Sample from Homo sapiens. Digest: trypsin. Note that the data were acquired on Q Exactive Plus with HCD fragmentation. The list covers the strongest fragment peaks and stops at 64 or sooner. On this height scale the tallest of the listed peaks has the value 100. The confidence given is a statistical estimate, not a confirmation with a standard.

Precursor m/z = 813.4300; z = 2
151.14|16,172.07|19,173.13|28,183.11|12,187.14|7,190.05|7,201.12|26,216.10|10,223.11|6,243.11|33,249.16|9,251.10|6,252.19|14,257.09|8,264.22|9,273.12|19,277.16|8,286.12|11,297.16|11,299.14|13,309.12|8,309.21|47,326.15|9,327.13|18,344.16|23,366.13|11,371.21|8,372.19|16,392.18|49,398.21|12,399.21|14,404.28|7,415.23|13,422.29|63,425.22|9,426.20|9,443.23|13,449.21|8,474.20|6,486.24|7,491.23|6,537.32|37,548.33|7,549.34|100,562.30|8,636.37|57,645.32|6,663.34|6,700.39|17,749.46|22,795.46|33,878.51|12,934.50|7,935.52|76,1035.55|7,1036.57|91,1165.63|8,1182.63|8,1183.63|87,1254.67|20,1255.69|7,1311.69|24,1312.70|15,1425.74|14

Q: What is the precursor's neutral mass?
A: A neutral mass of 1624.845 Da follows from (m/z − 1.00728) × 2.

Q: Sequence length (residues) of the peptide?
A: Residues: 16.

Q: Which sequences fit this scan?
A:
1. VTNGAFTGEISPGMIK[Label:2H(4)] (prob. 99%)

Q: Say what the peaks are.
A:
* 549.34 = y5
* 1036.57 = y10
* 1183.63 = y11
* 935.52 = y9
* 636.37 = y6
* 243.11 = NGA internal
* 173.13 = a2
* 201.12 = b2
* 1311.69 = y13
* 344.16 = TNGA internal
* 749.46 = y7
* 1254.67 = y12
* 172.07 = NG internal
* 273.12 = TNG internal
* 151.14 = y1
* 372.19 = b4
* 1425.74 = y14
* 399.21 = PGMI internal
* 443.23 = b5
* 415.23 = a5
* 183.11 = b2-H2O
* 286.12 = PGM internal
* 297.16 = b3-H2O
* 216.10 = TN internal
* 426.20 = b5-NH3
* 264.22 = y2
* 425.22 = b5-H2O
* 1165.63 = y11-H2O